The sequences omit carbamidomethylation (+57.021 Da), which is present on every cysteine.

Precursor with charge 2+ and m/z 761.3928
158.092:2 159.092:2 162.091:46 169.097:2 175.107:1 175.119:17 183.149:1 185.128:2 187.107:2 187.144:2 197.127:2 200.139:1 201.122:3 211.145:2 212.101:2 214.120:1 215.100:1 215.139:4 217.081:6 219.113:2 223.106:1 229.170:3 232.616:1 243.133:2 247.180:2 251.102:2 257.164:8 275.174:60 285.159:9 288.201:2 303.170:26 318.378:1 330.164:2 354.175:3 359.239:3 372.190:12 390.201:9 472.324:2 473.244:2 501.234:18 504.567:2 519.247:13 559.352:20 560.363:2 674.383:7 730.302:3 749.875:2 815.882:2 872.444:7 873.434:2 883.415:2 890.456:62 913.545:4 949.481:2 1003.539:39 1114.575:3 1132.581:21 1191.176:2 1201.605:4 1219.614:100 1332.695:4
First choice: [+42.0106]-FLSEIESDSLALR [very high, 99%]
Formula: C67H108N16O24
Calculated mass: 1520.7722 Da
Mass error: -0.8 ppm
Bonds covered: 11 of 12
Observed mass: 1520.771 Da
Residues whose order the peaks leave open: E6-S7
Identified fragments:
| m/z | ion |
|---|---|
| 158.092 | y1-NH3 |
| 162.091 | a1 |
| 175.119 | y1 |
| 185.128 | internal LA |
| 201.122 | internal LS |
| 215.139 | internal EI-CO |
| 217.081 | internal SE |
| 243.133 | internal EI |
| 275.174 | a2 |
| 285.159 | b2-H2O |
| 288.201 | y2 |
| 303.170 | b2 |
| 330.164 | internal LSE |
| 359.239 | y3 |
| 372.190 | b3-H2O |
| 390.201 | b3 |
| 472.324 | y4 |
| 501.234 | b4-H2O |
| 519.247 | b4 |
| 559.352 | y5 |
| 674.383 | y6 |
| 872.444 | y8-H2O |
| 873.434 | y8-NH3 |
| 890.456 | y8 |
| 1003.539 | y9 |
| 1114.575 | y10-H2O |
| 1132.581 | y10 |
| 1201.605 | y11-H2O |
| 1219.614 | y11 |
| 1332.695 | y12 |

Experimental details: Source species: Homo sapiens. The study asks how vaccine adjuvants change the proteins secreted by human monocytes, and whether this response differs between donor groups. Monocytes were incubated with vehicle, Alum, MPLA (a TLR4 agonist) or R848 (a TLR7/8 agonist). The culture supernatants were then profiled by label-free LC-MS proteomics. Sample conditions: material: monocyte culture supernatant (secretome); method: SDS-PAGE in-gel digest, nanoLC-MS/MS Q Exactive HCD, label-free. Proteolysis: trypsin. The data were collected using HCD fragmentation.